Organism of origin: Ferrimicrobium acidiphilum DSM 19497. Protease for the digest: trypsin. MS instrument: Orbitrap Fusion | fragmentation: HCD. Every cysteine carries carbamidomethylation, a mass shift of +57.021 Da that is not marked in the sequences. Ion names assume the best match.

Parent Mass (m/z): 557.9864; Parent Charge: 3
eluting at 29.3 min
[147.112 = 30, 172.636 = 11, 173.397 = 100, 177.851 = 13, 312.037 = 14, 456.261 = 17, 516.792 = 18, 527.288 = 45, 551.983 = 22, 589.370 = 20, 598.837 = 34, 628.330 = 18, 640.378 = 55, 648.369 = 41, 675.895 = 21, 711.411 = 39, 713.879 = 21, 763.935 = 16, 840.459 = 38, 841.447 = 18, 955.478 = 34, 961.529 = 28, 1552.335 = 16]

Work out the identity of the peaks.
y1 (147.112), y5 (589.370), y8 (961.529), y9++ (516.792), b4 (456.261), b5 (527.288), b6 (640.378), b7 (711.411), b8 (840.459), b9 (955.478), b11++ (598.837), b12++ (648.369), b13++ (713.879), parent-H2O+++ (551.983)

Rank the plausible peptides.
ARLDALAEDKLVMVK - 0.99

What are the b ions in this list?
b4, b5, b6, b7, b8, b9, b11, b12 and b13.